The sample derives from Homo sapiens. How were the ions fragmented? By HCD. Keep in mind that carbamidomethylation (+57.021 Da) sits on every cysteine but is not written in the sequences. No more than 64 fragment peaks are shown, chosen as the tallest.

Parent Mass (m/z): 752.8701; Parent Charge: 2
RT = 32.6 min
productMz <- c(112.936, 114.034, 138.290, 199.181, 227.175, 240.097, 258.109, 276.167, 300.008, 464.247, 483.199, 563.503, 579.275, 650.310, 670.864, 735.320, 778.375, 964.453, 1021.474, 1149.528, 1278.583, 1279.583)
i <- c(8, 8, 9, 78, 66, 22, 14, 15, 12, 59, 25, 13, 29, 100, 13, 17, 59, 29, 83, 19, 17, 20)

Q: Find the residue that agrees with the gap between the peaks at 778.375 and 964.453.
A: The gap amounts to 186.078; the matching residue is tryptophan (W) at residue mass 186.079.

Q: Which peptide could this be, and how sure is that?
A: ILEQGWQADSTTR
Probability: 99%
Other candidates: n/a

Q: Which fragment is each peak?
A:
276.167  y(2)
464.247  y(4)
579.275  y(5)
650.310  y(6)
778.375  y(7)
964.453  y(8)
1021.474  y(9)
1149.528  y(10)
1278.583  y(11)
227.175  b(2)
199.181  a(2)
240.097  internal EQ-H2O
258.109  internal EQ
1279.583  y(11) 13C

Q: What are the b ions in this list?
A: b2.

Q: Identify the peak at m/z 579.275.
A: Ion y(5) is the peak at m/z 579.275: the last 5 residues (DSTTR), charge 1+.

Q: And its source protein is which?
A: COP9 signalosome complex subunit 8 (COPS8, Q99627), residues 148 to 160.